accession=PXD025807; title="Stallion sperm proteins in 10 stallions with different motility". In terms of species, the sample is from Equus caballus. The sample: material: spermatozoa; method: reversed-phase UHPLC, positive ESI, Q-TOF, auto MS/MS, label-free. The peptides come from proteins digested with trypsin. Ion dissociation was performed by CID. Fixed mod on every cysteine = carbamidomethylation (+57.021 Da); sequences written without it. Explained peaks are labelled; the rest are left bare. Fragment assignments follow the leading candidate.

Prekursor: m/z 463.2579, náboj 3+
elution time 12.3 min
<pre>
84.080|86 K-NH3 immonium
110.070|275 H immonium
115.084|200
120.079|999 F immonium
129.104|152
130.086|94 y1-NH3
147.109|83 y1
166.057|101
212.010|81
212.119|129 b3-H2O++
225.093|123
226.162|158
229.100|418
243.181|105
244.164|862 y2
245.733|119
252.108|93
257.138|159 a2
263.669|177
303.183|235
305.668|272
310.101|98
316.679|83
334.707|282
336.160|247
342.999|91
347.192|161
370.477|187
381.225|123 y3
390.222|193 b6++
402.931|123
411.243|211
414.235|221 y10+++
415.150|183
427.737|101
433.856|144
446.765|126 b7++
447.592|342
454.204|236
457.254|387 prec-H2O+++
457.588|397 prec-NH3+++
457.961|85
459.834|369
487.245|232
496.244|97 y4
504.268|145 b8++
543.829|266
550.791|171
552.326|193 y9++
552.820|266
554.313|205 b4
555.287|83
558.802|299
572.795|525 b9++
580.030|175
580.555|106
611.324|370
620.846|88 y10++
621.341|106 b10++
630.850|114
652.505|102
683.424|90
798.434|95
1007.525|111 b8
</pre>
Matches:
* FHRLPQLDHPK | very high
Modified residues: none | Elemental formula: C64H98N20O15 | Calculated mass: 1386.7521 Da | Precursor mass error: -0.1 ppm | Matched intensity: 43% | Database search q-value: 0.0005 | From protein: Ciliary microtubule inner protein 2A (CIMIP2A, F6ZE89) | Residues: 202-212 | Observed mass: 1386.752 Da